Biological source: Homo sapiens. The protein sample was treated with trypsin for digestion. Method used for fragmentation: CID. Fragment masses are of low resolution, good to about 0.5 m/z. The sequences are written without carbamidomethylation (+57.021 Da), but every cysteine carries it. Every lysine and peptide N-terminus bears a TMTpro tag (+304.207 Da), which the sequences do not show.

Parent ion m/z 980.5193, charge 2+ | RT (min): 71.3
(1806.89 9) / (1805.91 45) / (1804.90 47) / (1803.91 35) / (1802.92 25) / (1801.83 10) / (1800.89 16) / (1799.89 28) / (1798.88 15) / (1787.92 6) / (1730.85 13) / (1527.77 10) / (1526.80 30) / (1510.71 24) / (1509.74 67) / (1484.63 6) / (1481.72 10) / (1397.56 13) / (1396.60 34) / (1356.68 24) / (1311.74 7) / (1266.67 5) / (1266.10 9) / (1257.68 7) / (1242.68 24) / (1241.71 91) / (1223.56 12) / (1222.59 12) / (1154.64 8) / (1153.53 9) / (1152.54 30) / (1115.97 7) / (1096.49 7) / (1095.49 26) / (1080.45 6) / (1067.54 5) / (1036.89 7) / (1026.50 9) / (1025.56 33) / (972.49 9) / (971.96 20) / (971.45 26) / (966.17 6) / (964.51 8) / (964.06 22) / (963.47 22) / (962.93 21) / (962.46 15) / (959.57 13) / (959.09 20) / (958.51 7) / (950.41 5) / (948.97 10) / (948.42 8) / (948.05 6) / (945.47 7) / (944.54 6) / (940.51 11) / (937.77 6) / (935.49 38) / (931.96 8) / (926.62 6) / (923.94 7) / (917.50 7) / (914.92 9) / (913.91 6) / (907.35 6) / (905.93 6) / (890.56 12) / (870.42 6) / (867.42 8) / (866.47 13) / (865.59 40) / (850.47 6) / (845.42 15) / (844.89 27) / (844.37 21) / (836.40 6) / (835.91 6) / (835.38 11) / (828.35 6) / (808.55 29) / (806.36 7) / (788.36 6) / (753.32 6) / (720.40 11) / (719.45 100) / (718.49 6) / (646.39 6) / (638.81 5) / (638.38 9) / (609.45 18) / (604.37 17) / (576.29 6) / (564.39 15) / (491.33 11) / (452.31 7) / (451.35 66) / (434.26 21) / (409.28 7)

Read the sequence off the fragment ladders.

With m/z 980.5193 and charge 2+, the precursor has a neutral mass of 1959.024 Da.

With water plus a proton (19.018) as the starting point, the y ladder from the C-terminus reads:
y1 451.35: +432.33 = K(+304.21)
y2 564.39: +113.04 = L/I
y4 808.55: +244.16 = a gap, perhaps D + E, or F + P, or L/I + M, or M(+15.99) + P
y5 865.59: +57.04 = G
y6 1025.56: +159.97 = C(+57.02)
y7 1154.64: +129.08 = E
y8 1241.71: +87.07 = S
y9 1356.68: +114.97 = D
y11 1526.80: +170.12 = a gap, perhaps A + V, or G + L/I
Intact peptide (MH+) less the final y ion: 433.23 = E with the terminal +304.21

Reading the b ions from the N-terminus, with a proton (1.007) as the start:
b1 434.26: +433.25 = E with the terminal +304.21
b2 491.33: +57.07 = G
b3 604.37: +113.04 = L/I
b4 719.45: +115.08 = D
b5 806.36: +86.91 = S
b6 935.49: +129.13 = E
b7 1095.49: +160.00 = C(+57.02)
b8 1152.54: +57.05 = G
b10 1396.60: +244.06 = a gap, perhaps D + E, or F + P, or L/I + M, or M(+15.99) + P
b11 1509.74: +113.14 = L/I
MH+ less water exceeds the last b ion by 432.28, corresponding to K(+304.21)

Sequence with mass gaps: EGLDSECG[gap 244.06]LK. Any L could be I.

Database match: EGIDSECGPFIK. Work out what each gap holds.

PF weighs 244.121, for the gap of 244.06.
Total: 1959.027 Da calculated, 1959.024 Da from the precursor.

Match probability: 99%
Fragment assignments: b1 434.26 | y1 451.35 | y1 M+1 452.31 | b2 491.33 | y2 564.39 | a3 576.29 | b3 604.37 | b4 719.45 | b4 M+1 720.40 | b5-H2O 788.36 | b5 806.36 | y4 808.55 | y5 865.59 | y5 M+1 866.47 | b6-H2O 917.50 | b6 935.49 | prec-H2O++ 971.45 | y6 1025.56 | y6 M+1 1026.50 | a7 1067.54 | b7 1095.49 | b7 M+1 1096.49 | b8 1152.54 | b8 M+1 1153.53 | y7 1154.64 | y8 1241.71 | y8 M+1 1242.68 | y9 1356.68 | b10 1396.60 | b10 M+1 1397.56 | a11 1481.72 | b11 1509.74 | b11 M+1 1510.71 | y11 1526.80 | y11 M+1 1527.77